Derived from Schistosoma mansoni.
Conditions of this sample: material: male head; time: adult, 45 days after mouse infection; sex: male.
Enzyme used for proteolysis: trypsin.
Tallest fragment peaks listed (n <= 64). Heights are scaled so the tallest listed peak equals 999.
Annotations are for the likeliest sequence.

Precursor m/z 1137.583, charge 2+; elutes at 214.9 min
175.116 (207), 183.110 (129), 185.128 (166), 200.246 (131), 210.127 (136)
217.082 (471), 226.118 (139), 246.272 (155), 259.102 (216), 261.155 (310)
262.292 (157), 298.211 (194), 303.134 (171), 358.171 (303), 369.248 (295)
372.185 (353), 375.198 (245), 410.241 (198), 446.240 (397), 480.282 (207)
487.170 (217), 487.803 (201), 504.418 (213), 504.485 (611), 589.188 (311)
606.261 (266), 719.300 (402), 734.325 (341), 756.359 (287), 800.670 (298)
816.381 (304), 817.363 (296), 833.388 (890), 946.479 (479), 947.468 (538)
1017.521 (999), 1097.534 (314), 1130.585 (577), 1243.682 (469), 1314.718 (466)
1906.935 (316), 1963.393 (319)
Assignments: 261.155 = y2+ +NK, 375.198 = y3+ +N, 446.240 = y4+ +A, 606.261 = y5+ +C[+57.0215], 734.325 = y6+ +Q, 833.388 = y7+ +V, 946.479 = y8+ +I, 1017.521 = y9+ +A, 1130.585 = y10+ +L, 1243.682 = y11+ +L, 1314.718 = y12+ +A, 217.082 = b2+ +SE, 719.300 = b7+, 358.171 = y3-NH3+, 589.188 = b6-NH3+, 185.128 = internal-AL, 259.102 = internal-SGN, 298.211 = internal-ALL, 369.248 = internal-ALLA, 372.185 = internal-SGNL
Peptide call: SEMSGNLLQALLAIVQC[+57.0215]ANNK, very high
Modifications: carbamidomethylation on C17 | Calculated mass: 2273.1508 Da | Cleavages seen: 13 of 20 | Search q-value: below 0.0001 | Protein match: Annexin (G4VI62) | Organism: Schistosoma mansoni | Precursor neutral mass: 2273.151 Da